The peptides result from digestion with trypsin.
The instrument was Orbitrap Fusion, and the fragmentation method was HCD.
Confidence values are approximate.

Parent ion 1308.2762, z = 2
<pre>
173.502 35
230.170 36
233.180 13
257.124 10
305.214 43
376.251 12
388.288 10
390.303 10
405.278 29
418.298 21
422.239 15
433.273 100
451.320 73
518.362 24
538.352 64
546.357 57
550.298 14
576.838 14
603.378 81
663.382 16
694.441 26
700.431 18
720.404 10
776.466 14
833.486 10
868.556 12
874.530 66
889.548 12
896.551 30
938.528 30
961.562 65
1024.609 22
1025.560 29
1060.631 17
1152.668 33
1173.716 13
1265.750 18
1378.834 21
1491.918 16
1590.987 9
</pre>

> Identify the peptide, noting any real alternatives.
1) (tmtpro)-QLGPPVQQIILVSPM(ox)GVSK(tmtpro) (confidence 0.99)

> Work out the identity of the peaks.
m/z 257.12: int QQ
m/z 305.21: whole tag
m/z 405.28: a1+
m/z 422.24: int PPVQ
m/z 433.27: b1+
m/z 451.32: y1+
m/z 518.36: a2+
m/z 538.35: y2+
m/z 546.36: b2+
m/z 550.30: int PPVQQ
m/z 603.38: b3+
m/z 663.38: int PPVQQI
m/z 694.44: y4+
m/z 700.43: b4+
m/z 868.56: a6+
m/z 874.53: y6-CH4SO+
m/z 896.55: b6+
m/z 938.53: y6+
m/z 961.56: y7-CH4SO+
m/z 1024.61: b7+
m/z 1025.56: y7+
m/z 1060.63: y8-CH4SO+
m/z 1152.67: b8+
m/z 1173.72: y9-CH4SO+
m/z 1265.75: b9+
m/z 1378.83: b10+
m/z 1491.92: b11+
m/z 1590.99: b12+

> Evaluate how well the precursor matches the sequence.
The theoretical m/z is 1308.2761, which gives an error of 0.0 ppm.

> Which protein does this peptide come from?
General vesicular transport factor p115 (Uso1, P41542), residues 152 to 170.

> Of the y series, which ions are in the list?
y1, y2, y4, y6 and y7.